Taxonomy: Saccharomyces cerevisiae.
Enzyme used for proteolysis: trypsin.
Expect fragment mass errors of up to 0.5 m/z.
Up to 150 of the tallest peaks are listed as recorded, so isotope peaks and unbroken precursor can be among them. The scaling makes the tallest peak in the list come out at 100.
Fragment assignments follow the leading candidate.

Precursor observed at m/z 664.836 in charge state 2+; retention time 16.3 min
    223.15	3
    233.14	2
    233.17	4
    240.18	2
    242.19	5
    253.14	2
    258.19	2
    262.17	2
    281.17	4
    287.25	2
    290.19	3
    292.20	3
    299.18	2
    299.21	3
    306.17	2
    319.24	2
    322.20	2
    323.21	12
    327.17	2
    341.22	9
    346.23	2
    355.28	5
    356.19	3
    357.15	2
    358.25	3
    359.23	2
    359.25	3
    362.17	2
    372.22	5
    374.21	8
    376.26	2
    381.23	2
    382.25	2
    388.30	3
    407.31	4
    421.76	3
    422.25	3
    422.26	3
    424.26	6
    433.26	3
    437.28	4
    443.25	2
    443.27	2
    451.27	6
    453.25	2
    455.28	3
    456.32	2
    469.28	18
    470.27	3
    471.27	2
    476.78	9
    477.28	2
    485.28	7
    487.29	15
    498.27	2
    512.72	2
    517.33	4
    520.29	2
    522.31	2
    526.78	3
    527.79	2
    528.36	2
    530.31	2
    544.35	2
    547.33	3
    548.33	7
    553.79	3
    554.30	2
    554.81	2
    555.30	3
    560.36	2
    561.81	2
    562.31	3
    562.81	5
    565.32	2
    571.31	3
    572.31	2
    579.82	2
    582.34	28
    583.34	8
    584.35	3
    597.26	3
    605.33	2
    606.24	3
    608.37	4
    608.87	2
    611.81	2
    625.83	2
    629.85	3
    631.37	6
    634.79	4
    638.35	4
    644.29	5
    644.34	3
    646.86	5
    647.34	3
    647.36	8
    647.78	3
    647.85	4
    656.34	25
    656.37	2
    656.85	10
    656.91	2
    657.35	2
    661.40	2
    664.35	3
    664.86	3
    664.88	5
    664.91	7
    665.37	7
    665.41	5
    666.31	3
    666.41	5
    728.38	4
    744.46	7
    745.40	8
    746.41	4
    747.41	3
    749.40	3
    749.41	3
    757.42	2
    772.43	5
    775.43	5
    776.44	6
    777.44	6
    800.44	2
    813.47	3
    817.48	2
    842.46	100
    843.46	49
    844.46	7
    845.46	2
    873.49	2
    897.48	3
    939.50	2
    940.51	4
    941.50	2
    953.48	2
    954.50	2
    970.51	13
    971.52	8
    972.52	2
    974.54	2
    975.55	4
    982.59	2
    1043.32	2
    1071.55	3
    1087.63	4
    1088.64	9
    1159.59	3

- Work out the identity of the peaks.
  322.20 y2 +FR; 485.28 y3 +Y; 582.34 y4 +P; 745.40 y5 +Y; 842.46 y6 +P; 970.51 y7 +Q; 1071.55 y8 +T; 258.19 b3 +GLS; 487.29 b5 +TQ; 565.32 y4-NH3; 728.38 y5-NH3; 240.18 b3-H2O; 341.22 b4-H2O; 469.28 b5-H2O; 583.34 y4 iso1; 746.41 y5 iso1; 843.46 y6 iso1; 971.52 y7 iso1

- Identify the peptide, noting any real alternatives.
  * GLSTQPYPYFR	confident

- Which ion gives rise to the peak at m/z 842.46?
  m/z 842.46 is y6: the last 6 residues (PYPYFR), charge 1+.